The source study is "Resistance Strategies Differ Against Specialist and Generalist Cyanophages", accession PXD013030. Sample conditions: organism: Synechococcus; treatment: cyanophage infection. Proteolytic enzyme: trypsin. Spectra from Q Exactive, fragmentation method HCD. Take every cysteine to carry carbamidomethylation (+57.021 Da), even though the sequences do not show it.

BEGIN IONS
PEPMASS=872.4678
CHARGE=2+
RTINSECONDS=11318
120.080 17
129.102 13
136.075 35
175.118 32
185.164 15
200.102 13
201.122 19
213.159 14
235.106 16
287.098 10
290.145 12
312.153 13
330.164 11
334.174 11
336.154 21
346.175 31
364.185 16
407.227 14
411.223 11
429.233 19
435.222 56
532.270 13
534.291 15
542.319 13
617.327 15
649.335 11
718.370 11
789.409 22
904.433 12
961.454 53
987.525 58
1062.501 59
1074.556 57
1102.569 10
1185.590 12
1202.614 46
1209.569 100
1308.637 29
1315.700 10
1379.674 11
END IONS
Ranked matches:
1) VLDTLQSPIQMTLER (confidence 99%)
Modifications: none; Formula: C75H130N20O25S; Calculated mass: 1742.9237 Da; Error: -1.5 ppm; Bond coverage: 7 of 14; Termini: one end was not made by the enzyme; Stretches of unproven order: V1-L2, D3-T4, P8-Q10, M11-E14
Ions assigned:
175.12 y1
649.34 y5
987.53 y8
1074.56 y9
1202.61 y10
1315.70 y11
213.16 b2
429.23 b4
542.32 b5
1185.59 y10-17
411.22 b4-18
185.16 a2
312.15 internal-LDT-18
330.16 internal-LDT